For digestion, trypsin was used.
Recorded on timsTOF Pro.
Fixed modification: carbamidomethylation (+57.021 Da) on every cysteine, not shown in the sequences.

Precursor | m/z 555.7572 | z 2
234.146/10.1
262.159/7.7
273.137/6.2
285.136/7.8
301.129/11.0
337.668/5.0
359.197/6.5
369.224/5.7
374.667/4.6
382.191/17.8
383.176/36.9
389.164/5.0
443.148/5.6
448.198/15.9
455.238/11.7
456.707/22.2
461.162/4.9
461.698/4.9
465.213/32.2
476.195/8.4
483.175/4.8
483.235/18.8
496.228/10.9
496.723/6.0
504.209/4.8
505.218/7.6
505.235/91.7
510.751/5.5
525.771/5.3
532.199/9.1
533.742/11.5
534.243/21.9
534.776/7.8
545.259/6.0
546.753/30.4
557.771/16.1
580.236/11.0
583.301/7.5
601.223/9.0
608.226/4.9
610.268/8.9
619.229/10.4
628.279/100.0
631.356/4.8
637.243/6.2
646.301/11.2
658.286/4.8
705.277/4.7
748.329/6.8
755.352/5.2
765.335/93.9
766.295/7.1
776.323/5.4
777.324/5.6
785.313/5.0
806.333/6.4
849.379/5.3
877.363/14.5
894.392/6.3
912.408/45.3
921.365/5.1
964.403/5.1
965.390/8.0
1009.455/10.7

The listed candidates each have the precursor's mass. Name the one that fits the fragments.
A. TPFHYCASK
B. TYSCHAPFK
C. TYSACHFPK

A
b and y ions matched: 14 for A, 3 for B and 3 for C.

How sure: 99%
Fragment matches:
| m/z | ion |
|---|---|
| 234.146 | y2 |
| 273.137 | internal HY-CO |
| 285.136 | internal FH |
| 301.129 | internal HY |
| 382.191 | internal PFH |
| 383.176 | y6++ |
| 448.198 | y7-NH3++ |
| 456.707 | y7++ |
| 461.162 | internal HYC |
| 465.213 | y4 |
| 483.235 | b4 |
| 496.228 | y8-H2O++ |
| 496.723 | y8-NH3++ |
| 505.235 | y8++ |
| 532.199 | internal HYCA |
| 546.753 | precursor-H2O++ |
| 610.268 | y5-H2O |
| 628.279 | y5 |
| 646.301 | b5 |
| 765.335 | y6 |
| 776.323 | internal PFHYCA |
| 806.333 | b6 |
| 849.379 | a7 |
| 877.363 | b7 |
| 894.392 | y7-H2O |
| 912.408 | y7 |
| 964.403 | b8 |
| 1009.455 | y8 |